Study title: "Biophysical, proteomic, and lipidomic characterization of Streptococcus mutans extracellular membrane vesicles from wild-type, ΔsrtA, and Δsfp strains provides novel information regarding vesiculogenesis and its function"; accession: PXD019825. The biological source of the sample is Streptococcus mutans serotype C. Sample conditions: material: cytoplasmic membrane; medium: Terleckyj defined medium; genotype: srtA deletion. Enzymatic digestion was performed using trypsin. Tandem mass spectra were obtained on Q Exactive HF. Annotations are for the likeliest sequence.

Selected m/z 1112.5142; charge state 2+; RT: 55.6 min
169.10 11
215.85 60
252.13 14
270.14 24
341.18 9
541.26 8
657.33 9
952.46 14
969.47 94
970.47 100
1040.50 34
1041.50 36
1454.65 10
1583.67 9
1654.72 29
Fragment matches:
657.33,y5
969.47,y8 +PTN
1040.50,y9 +A
1654.72,b17
952.46,y8-17
252.13,int(PAT-18)
270.14,int(PAT)
341.18,int(PATA)
970.47,y8+i
1041.50,y9+i
Candidate peptides:
  TEPATAAENNNAAPTNSFFEK: 0.60
Observed mass: 2223.014 Da